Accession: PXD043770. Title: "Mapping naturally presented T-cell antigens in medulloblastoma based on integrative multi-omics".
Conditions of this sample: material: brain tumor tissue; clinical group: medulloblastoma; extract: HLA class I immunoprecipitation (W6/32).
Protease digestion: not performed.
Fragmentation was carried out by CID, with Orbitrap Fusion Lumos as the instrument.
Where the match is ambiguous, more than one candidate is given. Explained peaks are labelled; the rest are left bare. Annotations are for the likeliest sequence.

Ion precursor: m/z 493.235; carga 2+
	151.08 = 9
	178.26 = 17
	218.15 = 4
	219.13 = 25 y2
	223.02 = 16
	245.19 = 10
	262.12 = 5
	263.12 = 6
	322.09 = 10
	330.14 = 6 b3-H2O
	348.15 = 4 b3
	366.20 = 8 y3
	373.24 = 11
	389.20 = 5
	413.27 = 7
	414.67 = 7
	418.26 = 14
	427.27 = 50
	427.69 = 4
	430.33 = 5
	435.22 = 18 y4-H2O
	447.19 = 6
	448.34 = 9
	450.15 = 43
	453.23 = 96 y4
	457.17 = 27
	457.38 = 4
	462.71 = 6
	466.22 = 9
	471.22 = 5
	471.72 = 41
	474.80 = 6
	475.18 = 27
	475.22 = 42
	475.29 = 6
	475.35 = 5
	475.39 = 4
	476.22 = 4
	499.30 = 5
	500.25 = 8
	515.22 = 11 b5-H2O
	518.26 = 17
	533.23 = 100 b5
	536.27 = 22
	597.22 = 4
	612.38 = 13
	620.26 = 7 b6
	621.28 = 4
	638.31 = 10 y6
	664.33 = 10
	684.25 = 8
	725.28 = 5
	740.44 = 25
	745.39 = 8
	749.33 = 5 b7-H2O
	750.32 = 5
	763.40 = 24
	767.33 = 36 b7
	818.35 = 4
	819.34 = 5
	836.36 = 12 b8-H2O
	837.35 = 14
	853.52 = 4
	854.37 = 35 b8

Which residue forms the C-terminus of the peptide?
That is leucine or isoleucine (L/I).

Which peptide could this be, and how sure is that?
EAFGQSFSI - 99%

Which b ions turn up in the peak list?
b3, b5, b6, b7 and b8.

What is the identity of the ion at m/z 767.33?
m/z 767.33 represents b7, namely the first 7 residues (EAFGQSF), charge 1+.